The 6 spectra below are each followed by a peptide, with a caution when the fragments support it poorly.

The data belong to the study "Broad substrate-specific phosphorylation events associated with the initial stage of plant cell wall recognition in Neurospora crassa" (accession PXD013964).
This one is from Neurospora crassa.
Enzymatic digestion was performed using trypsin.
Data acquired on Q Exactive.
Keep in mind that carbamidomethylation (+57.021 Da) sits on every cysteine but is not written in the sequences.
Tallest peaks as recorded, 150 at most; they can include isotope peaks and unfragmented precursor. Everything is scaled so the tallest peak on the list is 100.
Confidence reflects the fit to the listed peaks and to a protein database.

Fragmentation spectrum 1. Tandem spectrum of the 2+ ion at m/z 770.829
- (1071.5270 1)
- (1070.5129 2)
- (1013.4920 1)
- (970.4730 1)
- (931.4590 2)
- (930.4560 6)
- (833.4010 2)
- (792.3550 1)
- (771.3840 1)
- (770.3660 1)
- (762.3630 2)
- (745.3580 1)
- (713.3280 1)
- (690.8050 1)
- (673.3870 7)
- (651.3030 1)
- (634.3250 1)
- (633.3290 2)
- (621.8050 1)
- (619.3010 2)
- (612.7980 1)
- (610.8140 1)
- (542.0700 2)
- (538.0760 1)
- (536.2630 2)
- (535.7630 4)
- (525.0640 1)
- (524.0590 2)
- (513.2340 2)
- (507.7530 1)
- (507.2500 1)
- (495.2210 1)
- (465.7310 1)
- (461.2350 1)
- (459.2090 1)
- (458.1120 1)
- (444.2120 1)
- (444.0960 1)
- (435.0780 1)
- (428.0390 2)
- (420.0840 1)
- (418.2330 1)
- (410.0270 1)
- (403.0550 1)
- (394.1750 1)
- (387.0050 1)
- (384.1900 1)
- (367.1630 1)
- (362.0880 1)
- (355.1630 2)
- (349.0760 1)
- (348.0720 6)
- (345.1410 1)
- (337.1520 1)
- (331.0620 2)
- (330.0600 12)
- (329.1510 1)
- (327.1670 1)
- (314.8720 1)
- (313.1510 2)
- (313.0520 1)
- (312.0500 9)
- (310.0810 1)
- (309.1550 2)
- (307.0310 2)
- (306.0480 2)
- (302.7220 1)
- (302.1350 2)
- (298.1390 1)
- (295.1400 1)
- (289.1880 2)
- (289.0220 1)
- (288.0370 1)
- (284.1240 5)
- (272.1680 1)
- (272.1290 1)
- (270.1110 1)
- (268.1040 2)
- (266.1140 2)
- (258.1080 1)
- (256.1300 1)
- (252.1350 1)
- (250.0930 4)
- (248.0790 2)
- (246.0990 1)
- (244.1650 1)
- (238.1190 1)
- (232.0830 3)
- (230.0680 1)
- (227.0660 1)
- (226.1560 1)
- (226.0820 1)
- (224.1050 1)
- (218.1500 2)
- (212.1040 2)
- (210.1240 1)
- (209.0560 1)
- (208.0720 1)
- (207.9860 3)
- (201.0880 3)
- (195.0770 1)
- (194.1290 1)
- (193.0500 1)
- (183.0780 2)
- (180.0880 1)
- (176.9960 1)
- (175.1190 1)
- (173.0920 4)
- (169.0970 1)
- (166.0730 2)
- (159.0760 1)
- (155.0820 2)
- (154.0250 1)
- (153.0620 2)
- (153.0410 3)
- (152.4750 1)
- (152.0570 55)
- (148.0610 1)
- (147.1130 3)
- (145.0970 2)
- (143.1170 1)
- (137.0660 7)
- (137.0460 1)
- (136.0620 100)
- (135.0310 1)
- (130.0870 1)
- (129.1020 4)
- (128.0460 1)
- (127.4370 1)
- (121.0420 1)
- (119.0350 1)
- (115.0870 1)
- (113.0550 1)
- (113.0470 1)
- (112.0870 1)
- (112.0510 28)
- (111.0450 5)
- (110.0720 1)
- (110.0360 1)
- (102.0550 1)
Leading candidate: EATAGT[Phospho]PAESQEAAK, probability 0.90
Molecular formula: C59H98N17O29P
Source protein: Apopolysialoglycoprotein (NCU02006, Q7SFM6)
Protein's organism: Neurospora crassa
Annotation:
930.4560	y9
284.1240	b3-H2O
173.0920	a2
535.7630	y11-H3PO4++
129.1020	y1-H2O
147.1130	y1
201.0880	b2
931.4590	y9 isotope
183.0780	b2-H2O
218.1500	y2
762.3630	y7
1070.5129	y11-H3PO4
833.4010	y8
302.1350	b3
289.1880	y3
513.2340	b6-H3PO4
355.1630	b4-H2O
536.2630	y11-H3PO4++ isotope
130.0870	y1-NH3
102.0550	a1
465.7310	y9++
507.2500	y10-H3PO4++
507.7530	y10-H3PO4++ isotope
418.2330	y4
1013.4920	y10-H3PO4
621.8050	y13-H3PO4++

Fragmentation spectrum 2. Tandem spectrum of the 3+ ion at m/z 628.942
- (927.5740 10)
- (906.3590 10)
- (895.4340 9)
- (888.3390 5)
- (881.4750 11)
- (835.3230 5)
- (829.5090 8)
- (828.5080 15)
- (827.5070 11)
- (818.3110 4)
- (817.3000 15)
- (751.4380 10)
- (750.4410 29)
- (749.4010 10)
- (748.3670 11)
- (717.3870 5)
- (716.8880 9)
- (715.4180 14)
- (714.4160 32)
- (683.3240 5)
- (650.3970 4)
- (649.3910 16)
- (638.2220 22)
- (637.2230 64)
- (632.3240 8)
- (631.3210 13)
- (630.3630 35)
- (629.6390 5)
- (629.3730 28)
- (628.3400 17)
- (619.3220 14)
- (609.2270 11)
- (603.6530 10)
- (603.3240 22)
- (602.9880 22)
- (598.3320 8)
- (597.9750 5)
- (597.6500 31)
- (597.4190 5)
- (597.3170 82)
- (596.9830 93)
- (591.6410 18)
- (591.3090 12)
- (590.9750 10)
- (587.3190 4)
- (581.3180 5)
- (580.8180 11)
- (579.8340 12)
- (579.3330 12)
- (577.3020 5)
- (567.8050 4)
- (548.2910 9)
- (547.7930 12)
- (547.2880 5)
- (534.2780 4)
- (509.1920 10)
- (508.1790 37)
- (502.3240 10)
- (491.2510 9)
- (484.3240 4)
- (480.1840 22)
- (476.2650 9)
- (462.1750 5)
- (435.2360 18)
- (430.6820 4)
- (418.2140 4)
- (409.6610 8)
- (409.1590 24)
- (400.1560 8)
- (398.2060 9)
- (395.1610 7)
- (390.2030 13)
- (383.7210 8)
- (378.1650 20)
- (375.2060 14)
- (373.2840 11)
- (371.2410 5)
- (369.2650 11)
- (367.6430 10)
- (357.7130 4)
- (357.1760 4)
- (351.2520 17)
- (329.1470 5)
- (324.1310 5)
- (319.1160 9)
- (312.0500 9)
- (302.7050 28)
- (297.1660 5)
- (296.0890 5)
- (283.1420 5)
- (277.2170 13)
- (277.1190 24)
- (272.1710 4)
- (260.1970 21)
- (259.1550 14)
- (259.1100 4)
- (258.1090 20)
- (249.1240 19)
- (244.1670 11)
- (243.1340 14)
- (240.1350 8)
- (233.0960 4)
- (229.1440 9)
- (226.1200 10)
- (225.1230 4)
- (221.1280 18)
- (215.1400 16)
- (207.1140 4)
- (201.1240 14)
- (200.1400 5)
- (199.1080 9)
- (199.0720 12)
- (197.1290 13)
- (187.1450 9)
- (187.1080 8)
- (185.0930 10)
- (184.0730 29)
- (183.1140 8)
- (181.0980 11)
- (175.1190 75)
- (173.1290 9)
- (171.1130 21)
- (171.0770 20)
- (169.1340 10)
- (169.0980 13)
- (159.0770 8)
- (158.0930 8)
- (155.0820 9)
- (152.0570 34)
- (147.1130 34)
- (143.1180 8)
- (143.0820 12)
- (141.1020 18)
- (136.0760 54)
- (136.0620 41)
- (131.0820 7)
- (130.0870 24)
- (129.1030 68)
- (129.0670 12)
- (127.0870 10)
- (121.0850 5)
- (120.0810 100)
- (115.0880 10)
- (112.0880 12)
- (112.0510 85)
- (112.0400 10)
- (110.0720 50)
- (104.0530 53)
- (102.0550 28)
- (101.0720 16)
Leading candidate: [Acetyl]-S[Phospho]SDGHEPTAMTFELLK, probability 0.60; else [Acetyl]-SS[Phospho]DGHEPTAMTFELLK, probability 0.40
Source protein: Queuine tRNA-ribosyltransferase accessory subunit 2 (NCU04654, Q1K6G1)
Protein's organism: Neurospora crassa
Annotation for the leading candidate:
120.0810	F immonium
129.1030	y1-H2O
637.2230	b6-H3PO4
104.0530	M immonium
110.0720	H immonium
508.1790	b5-H3PO4
147.1130	y1
750.4410	y6
102.0550	E immonium
130.0870	y1-NH3
638.2220	b6-H3PO4 isotope
260.1970	y2
378.1650	internal TFE
649.3910	y5
390.2030	internal FEL
199.0720	b2-H3PO4
373.2840	y3
881.4750	y7
906.3590	b9-H3PO4
367.6430	b7-H3PO4++
502.3240	y4
751.4380	y6 isotope
319.1160	b6-H3PO4++
187.1450	y3++
491.2510	internal TFEL
121.0850	F immonium isotope
324.1310	internal GHE
835.3230	b8-H3PO4
650.3970	y5 isotope

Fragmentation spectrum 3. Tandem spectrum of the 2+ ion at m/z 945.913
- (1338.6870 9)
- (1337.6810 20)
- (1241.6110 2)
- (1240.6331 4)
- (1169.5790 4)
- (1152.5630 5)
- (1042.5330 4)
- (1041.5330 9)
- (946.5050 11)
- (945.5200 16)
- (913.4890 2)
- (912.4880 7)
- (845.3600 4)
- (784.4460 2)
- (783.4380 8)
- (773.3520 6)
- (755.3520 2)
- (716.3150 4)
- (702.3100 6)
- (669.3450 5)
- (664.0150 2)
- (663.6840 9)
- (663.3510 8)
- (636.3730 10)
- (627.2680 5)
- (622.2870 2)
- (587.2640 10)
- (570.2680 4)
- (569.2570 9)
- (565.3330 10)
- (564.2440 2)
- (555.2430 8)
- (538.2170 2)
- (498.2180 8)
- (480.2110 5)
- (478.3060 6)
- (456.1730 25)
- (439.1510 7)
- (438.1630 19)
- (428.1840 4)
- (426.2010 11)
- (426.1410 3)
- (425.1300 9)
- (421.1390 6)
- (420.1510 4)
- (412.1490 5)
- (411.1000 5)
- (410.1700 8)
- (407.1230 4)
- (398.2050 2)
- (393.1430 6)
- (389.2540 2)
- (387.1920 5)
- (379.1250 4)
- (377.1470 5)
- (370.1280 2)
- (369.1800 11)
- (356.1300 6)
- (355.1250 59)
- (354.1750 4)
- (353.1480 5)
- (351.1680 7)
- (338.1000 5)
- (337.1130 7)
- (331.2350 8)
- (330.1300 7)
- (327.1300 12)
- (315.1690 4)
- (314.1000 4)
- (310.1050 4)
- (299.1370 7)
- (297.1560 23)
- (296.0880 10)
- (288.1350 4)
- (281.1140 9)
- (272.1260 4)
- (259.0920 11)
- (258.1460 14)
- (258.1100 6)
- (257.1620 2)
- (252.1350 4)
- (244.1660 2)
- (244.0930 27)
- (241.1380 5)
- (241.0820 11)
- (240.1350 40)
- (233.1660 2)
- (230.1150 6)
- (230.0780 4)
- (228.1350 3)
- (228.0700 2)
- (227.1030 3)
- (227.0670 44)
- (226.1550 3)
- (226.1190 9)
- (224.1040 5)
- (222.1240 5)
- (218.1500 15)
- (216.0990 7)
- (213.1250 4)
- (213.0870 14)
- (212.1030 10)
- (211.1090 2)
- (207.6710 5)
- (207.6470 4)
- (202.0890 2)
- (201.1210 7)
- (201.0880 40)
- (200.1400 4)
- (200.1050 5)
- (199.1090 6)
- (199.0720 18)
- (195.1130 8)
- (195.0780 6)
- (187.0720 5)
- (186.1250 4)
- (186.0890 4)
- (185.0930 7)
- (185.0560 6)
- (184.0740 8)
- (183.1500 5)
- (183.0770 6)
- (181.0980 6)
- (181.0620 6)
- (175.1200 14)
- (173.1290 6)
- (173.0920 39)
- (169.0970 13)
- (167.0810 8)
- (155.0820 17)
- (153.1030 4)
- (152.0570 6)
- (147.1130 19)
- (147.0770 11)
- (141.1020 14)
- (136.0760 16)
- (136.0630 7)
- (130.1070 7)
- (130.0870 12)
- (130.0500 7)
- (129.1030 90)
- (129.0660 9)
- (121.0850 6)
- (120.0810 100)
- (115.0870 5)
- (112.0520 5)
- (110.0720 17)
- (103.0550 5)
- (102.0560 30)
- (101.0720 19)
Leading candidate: [Acetyl]-S[Phospho]DQTPAQEEFASFLAK, probability 0.85; else [Acetyl]-SDQT[Phospho]PAQEEFASFLAK, probability 0.10
Molecular formula: C80H120N19O32P
Source protein: Phosducin (NCU00441, Q7RXR8)
Protein's organism: Neurospora crassa
Annotation for the leading candidate:
120.0810	F immonium
129.1030	y1-H2O
355.1250	b3-H3PO4
227.0670	b2-H3PO4
102.0560	E immonium
456.1730	b4-H3PO4
297.1560	internal PAQ
1337.6810	y12
101.0720	Q immonium
147.1130	y1
218.1500	y2
130.0870	y1-NH3
426.2010	internal PAQE
636.3730	y6
565.3330	y5
1338.6870	y12 isotope
1041.5330	y9
331.2350	y3
555.2430	internal PAQEE
783.4380	y7
201.1210	y2-NH3
912.4880	y8
130.1070	y1-H2O isotope
121.0850	F immonium isotope
356.1300	b3-H3PO4 isotope
478.3060	y4
702.3100	internal PAQEEF
669.3450	y12++
1152.5630	y10-NH3
1169.5790	y10
1042.5330	y9 isotope
200.1400	y2-H2O
1240.6331	y11
913.4890	y8 isotope
228.0700	b2-H3PO4 isotope
398.2050	internal QTPA
784.4460	y7 isotope

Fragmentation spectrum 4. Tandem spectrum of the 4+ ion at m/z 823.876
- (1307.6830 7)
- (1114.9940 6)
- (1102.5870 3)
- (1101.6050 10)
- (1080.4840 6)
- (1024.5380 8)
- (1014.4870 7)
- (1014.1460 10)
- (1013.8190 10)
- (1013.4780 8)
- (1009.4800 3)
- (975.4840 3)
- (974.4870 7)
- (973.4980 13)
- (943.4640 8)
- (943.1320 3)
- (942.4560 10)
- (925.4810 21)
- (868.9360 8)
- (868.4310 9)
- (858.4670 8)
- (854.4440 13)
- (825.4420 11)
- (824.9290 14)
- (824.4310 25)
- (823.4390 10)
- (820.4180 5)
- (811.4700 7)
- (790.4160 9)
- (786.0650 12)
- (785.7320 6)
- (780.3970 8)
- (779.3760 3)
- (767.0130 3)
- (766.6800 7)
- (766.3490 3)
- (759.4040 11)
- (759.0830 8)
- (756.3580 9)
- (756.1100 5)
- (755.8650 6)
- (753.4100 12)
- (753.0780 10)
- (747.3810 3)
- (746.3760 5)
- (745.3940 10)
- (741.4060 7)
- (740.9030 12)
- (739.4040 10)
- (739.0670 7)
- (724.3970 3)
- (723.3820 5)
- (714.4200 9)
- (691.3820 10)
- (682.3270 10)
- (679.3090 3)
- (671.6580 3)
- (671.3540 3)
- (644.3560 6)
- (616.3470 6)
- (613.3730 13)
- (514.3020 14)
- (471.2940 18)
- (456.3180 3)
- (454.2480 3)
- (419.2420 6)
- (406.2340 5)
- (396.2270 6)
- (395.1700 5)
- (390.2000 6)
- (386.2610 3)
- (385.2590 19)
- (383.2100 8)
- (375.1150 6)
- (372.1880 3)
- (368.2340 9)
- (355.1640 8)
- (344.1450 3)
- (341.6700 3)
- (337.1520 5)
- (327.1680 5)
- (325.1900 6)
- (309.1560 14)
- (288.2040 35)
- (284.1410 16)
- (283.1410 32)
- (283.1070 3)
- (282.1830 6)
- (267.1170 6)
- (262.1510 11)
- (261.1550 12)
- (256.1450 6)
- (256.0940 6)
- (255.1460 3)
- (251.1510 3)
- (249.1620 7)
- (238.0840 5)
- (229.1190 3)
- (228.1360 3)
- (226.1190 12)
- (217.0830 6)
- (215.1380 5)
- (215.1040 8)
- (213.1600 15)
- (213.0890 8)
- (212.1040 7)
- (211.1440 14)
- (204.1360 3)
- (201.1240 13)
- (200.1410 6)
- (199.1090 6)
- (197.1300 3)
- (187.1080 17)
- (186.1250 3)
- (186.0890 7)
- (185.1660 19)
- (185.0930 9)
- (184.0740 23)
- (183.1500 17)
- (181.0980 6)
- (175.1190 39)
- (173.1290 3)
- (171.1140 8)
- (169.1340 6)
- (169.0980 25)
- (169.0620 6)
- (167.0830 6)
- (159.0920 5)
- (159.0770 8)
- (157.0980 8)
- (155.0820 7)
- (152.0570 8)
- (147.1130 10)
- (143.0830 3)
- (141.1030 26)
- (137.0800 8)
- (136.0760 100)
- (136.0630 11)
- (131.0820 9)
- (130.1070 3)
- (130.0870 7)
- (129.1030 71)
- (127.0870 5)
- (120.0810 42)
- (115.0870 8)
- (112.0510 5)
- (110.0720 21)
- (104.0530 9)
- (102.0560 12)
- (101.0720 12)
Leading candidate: GVPDEELFISRPRPSDEDCDS[Phospho]PTVEPLR, probability 0.55; else GVPDEELFIS[Phospho]RPRPSDEDCDSPTVEPLR, probability 0.20; else GVPDEELFISRPRPS[Phospho]DEDCDSPTVEPLR, probability 0.15
Source protein: Fso1 (so, Q7SDK1)
Protein's organism: Neurospora crassa
Annotation for the leading candidate:
129.1030	a2
120.0810	F immonium
175.1190	y1
288.2040	y2
385.2590	y3
514.3020	y4
613.3730	y5
102.0560	E immonium
368.2340	y3-NH3
714.4200	y6
157.0980	b2
811.4700	y7
406.2340	y7++
130.1070	a2 isotope
386.2610	y3 isotope

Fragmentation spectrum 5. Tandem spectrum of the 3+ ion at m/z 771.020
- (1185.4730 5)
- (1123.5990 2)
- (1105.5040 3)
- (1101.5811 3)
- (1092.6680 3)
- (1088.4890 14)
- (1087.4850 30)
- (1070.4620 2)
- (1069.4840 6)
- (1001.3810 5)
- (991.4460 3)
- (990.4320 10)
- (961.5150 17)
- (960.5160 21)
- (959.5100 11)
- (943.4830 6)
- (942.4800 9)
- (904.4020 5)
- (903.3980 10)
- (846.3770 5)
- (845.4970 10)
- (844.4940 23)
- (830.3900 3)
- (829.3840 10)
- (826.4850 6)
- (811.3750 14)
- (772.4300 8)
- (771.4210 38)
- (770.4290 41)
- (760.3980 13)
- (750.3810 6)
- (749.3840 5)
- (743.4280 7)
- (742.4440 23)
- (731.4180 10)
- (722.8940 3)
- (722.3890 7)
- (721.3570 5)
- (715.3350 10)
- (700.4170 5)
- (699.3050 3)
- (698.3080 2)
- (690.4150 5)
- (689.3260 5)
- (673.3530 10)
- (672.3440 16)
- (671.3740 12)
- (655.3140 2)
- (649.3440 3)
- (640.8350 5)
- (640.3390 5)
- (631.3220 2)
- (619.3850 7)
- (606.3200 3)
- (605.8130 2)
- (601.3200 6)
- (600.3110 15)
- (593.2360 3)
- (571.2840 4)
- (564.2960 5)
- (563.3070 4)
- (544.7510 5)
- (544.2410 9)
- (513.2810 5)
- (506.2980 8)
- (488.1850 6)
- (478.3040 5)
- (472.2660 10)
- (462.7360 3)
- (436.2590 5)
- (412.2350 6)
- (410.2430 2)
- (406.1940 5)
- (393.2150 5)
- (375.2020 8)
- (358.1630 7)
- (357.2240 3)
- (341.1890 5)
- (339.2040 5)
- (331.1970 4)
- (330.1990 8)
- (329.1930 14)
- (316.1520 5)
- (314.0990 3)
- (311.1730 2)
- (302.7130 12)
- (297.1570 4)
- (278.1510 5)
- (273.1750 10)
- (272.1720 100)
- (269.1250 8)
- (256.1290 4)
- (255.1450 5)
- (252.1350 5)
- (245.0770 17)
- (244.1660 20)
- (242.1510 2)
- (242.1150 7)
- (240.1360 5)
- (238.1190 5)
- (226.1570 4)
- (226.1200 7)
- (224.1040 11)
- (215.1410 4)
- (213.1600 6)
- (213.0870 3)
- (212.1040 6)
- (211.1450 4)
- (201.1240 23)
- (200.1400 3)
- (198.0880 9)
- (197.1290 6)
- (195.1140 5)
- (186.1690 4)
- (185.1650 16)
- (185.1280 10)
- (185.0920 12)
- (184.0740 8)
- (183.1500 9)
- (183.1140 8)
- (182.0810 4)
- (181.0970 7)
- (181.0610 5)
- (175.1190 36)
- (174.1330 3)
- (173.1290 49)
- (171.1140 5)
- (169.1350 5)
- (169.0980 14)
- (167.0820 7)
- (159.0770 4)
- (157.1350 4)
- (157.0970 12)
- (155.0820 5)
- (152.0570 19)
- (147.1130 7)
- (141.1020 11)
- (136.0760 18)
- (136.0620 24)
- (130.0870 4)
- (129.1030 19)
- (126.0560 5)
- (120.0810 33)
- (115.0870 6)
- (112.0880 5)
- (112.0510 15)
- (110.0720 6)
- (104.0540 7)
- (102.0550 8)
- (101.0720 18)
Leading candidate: IAAT[Phospho]PPPTIIAPSGMDSTAS[Phospho]PR, probability 0.95
Molecular formula: C93H157N25O37P2S
Source protein: Actin-interacting protein (bud6, Q7RVZ1)
Protein's organism: Neurospora crassa
Annotation:
272.1720	y2
175.1190	y1
1087.4850	y11-H3PO4
844.4940	b9-H3PO4
600.3110	y6-H3PO4
811.3750	b8-H2O
1088.4890	y11-H3PO4 isotope
224.1040	internal PSG-H2O
845.4970	b9-H3PO4 isotope
990.4320	y10-H3PO4
829.3840	b8
731.4180	b8-H3PO4
273.1750	y2 isotope
185.1280	b2
903.3980	y9-H3PO4
715.3350	y7-H3PO4
942.4800	b9
544.2410	y11-H3PO4++
506.2980	internal PPPTI
619.3850	internal PPPTII
242.1150	internal PSG
104.0540	M immonium
943.4830	b9 isotope
488.1850	internal PSGMD
412.2350	y4-H3PO4
601.3200	y6-H3PO4 isotope
238.1190	internal APS-H2O
904.4020	y9-H3PO4 isotope
513.2810	y5-H3PO4
255.1450	y2-NH3
112.0880	R-NH3 immonium
846.3770	y8-H3PO4
339.2040	b4-H3PO4
1001.3810	y9
393.2150	internal PPPT
436.2590	b5-H3PO4
341.1890	y3-H3PO4
1185.4730	y11
157.1350	a2
256.1290	internal APS
593.2360	y11++
830.3900	b8 isotope

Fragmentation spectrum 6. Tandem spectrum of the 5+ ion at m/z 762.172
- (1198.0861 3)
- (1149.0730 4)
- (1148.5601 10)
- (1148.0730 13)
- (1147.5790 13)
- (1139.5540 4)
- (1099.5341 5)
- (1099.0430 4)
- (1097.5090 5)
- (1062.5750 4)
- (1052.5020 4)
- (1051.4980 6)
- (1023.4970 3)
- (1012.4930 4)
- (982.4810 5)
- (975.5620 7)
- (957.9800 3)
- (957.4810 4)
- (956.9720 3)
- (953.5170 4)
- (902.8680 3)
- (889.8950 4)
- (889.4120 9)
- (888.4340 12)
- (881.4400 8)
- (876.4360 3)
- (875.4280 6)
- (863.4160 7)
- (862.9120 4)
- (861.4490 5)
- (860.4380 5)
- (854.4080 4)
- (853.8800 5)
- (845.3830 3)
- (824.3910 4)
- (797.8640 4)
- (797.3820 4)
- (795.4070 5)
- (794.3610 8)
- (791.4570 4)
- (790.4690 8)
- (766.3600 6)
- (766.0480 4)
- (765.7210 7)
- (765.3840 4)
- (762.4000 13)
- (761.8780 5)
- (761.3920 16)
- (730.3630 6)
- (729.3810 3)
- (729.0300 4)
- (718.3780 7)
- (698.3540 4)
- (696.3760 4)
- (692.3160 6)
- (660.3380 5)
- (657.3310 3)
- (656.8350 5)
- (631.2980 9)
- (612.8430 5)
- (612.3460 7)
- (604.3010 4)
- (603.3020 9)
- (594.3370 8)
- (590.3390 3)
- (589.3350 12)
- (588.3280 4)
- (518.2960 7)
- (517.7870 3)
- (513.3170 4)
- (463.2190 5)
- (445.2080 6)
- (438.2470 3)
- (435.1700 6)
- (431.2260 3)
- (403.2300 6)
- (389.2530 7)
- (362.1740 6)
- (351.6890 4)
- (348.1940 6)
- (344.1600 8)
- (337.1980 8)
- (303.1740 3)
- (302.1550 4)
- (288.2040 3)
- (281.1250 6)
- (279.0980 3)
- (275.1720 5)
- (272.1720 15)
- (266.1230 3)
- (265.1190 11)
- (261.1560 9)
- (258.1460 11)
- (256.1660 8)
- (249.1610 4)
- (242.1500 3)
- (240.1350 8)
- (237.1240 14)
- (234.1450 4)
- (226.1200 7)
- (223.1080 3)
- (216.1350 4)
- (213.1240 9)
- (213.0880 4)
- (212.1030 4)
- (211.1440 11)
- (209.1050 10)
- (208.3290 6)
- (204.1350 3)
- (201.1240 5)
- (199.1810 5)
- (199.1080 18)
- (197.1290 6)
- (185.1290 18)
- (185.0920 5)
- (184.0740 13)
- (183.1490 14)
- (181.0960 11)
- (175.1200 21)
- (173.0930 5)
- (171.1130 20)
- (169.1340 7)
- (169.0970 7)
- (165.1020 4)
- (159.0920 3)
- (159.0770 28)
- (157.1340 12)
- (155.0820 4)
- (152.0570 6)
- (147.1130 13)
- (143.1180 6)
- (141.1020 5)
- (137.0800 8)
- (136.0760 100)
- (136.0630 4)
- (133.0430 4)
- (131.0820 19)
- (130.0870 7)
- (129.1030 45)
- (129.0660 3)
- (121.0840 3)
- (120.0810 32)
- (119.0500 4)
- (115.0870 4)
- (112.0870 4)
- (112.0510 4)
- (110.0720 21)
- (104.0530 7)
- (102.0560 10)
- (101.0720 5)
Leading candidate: SAVPRT[Phospho]PVYPTYTPPVRPAVTESYDTYEAEKNK, probability 0.95
Molecular formula: C168H257N42O57P
Source protein: Coatomer subunit delta (NCU00493, Q7RWT5)
Protein's organism: Neurospora crassa
Annotation:
136.0760	Y immonium
129.1030	y1-H2O
159.0770	b2
131.0820	y2++
1148.0730	y20++ isotope
147.1130	y1
1147.5790	y20++
589.3350	y5
888.4340	b8
258.1460	b3
1148.5601	b10
102.0560	E immonium
631.2980	internal PRT[Phospho]PV
261.1560	y2
344.1600	internal YPT-H2O
794.3610	internal PRT[Phospho]PVY
594.3370	b6-H3PO4
790.4690	b8-H3PO4
881.4400	y7
137.0800	Y immonium isotope
240.1350	b3-H2O
765.7210	y20+++ isotope
863.4160	y7-H2O
389.2530	y3
718.3780	y6
130.0870	y1-NH3
518.2960	y4
1051.4980	b9
362.1740	internal YPT
692.3160	b6
860.4380	a8
982.4810	y8
861.4490	a8 isotope
1097.5090	y9
463.2190	internal PTYT
112.0870	R-NH3 immonium
1052.5020	b9 isotope
953.5170	b9-H3PO4
797.3820	b14-NH3++
1099.0430	y19++
765.3840	y20+++
854.4080	b15++
590.3390	y5 isotope
657.3310	internal PTYTPP
1198.0861	y21++